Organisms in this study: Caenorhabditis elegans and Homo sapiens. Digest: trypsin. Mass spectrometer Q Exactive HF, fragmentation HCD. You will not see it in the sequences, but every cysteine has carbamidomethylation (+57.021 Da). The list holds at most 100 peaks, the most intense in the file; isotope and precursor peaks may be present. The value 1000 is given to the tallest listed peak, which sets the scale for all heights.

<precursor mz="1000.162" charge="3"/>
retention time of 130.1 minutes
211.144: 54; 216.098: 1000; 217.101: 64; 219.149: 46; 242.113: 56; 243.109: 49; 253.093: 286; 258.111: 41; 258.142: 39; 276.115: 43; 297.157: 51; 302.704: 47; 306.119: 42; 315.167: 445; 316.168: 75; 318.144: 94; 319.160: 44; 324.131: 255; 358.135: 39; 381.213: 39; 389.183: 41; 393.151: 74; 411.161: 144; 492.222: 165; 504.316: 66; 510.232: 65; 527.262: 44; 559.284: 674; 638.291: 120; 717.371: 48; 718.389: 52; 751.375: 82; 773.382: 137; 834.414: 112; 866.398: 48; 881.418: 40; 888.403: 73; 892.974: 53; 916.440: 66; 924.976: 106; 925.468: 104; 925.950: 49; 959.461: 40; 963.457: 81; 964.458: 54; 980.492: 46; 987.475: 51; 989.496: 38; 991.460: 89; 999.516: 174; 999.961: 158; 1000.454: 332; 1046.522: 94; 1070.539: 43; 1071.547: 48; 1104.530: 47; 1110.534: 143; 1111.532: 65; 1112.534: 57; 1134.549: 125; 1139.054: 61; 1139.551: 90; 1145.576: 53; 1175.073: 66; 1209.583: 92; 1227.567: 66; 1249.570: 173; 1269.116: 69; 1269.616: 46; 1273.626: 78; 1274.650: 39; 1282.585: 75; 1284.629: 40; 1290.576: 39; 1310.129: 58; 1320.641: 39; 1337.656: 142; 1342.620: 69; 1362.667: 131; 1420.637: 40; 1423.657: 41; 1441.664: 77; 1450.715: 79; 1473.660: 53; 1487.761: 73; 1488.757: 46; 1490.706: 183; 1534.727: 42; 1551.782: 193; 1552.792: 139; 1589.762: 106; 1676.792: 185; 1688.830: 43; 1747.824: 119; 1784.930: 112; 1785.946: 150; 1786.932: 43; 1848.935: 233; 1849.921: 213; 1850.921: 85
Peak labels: y7 at 834.41; y8 at 963.46; y9 at 1110.53; y10 at 1209.58; y11 at 1337.66; y12 at 1450.72; y13 at 1551.78; y16 at 1848.94; y16^2 at 924.98; y20^2 at 1139.05; b2 at 216.10; b3 at 315.17; y9-CH4SO at 1046.52; y11-NH3 at 1320.64; y12-NH3^2 at 717.37; y13-NH3 at 1534.73; y16-CH4SO^2 at 892.97; y17-NH3^2 at 980.49; b3-H2O at 297.16; internal DNQ at 358.14; b2+i at 217.10; b3+i at 316.17; y8+i at 964.46; y9+i at 1111.53; y9+2i at 1112.53; y20^2+i at 1139.55; y13+i at 1552.79
Hits:
1) SQVFSTAADNQPTVTIQVFEGERPM(+15.99)TK isolated at M+1 (speculative)
2) SQVFSTAADNQ(+0.98)PTVTIQVFEGERPM(+15.99)TK (speculative)
3) SQVFSTAADN(+0.98)QPTVTIQVFEGERPM(+15.99)TK (speculative)